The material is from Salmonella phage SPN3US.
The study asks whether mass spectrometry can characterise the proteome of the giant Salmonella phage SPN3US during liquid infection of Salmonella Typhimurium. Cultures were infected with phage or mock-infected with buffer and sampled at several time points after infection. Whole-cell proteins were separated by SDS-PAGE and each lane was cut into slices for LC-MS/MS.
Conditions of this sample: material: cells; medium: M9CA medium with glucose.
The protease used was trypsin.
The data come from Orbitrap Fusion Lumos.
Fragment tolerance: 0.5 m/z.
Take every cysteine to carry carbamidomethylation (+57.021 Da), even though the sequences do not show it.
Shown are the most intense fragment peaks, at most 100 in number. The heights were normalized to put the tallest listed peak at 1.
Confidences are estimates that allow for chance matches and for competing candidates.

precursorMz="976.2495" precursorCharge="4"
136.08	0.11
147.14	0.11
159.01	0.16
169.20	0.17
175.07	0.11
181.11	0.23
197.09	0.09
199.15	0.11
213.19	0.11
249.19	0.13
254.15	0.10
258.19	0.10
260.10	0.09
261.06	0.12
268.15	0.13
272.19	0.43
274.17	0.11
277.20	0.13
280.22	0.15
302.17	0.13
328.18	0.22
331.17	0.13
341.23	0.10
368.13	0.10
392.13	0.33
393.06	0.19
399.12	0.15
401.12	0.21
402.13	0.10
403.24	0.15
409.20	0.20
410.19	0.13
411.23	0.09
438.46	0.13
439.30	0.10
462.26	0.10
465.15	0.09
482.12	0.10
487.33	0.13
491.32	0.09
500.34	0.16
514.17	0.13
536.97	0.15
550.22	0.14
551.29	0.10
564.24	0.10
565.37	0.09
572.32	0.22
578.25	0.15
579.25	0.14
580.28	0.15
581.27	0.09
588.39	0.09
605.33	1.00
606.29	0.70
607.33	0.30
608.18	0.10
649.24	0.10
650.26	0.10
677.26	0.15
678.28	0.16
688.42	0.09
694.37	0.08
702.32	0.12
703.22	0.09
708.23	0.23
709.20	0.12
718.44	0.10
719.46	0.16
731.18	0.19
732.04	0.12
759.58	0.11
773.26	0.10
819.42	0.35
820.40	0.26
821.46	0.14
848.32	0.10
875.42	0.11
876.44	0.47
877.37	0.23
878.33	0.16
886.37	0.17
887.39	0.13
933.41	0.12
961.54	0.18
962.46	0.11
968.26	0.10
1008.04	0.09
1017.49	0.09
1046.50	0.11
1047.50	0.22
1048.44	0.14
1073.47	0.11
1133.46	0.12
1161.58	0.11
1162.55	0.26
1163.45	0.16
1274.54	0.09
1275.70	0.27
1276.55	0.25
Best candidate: RPNPDQPAPVAAATQQEM[Oxidation]ILPTVPDDATSDAIIMAIK [high]
Modified residues: oxidation on M18 | Chemical formula: C168H277N45O57S2 | Share of listed intensity explained: 20% | Backbone bonds with an ion: 18 of 36 | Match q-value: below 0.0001 | Source protein: Uncharacterized protein (SPN3US_0039, G5DED2) | Organism: Salmonella phage | Residues whose order the peaks leave open: R1-P2, A12-D26, A27-T28, S29-D30
Peak assignments: 147.14 is y_1 +K; 260.10 is y_2 +I; 331.17 is y_3 +A; 462.26 is y_4 +M; 688.42 is y_6 +II; 759.58 is y_7 +A; 961.54 is y_9 +SD; 1133.46 is y_11 +AT; 254.15 is b_2 +RP; 368.13 is b_3 +N; 465.15 is b_4 +P; 580.28 is b_5 +D; 708.23 is b_6 +Q; 403.24 is b_7^2 +P; 876.44 is b_8 +A; 487.33 is b_9^2 +P; 536.97 is b_10^2 +V; 572.32 is b_11^2 +A; 709.20 is b_6+i; 877.37 is b_8+i; 962.46 is y_9+i